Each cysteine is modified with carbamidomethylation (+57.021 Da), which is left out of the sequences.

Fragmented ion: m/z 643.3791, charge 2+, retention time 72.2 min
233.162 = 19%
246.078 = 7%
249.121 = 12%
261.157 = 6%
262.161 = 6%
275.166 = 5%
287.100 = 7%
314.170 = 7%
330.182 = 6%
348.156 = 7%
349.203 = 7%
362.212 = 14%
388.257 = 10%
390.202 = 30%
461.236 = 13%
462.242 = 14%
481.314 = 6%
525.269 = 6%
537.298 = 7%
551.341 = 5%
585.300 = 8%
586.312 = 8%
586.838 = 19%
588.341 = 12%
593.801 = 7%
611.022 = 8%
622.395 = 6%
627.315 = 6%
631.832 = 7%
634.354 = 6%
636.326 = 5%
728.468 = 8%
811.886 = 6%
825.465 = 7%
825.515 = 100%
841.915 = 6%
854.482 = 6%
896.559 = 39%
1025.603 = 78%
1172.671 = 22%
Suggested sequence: IFEAPNLLLQK
Reliability: 0.99
Other contenders: none
Cleavages seen: 6 of 10
Protein match: Beta-xylosidase (SAMN05444388_1074, A0A1M5QFW5)
Taxon: Flavobacterium johnsoniae
Neutral mass: 1284.744 Da
Residues whose order the peaks leave open: N6-L8, L9-K11
Fragment annotation: a2 = 233.162, b2 = 261.157, internal-FEA = 348.156, a3 = 362.212, y3 = 388.257, b3 = 390.202, b4 = 461.236, y10^2+ = 586.838, y6 = 728.468, y7 = 825.515, y8 = 896.559, y9 = 1025.603, y10 = 1172.671

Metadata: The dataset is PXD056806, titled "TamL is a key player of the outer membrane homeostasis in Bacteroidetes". The origin of the sample is Flavobacterium johnsoniae. Sample details: medium: CYE medium. The proteins were cleaved with trypsin. Note that the instrument was timsTOF Pro.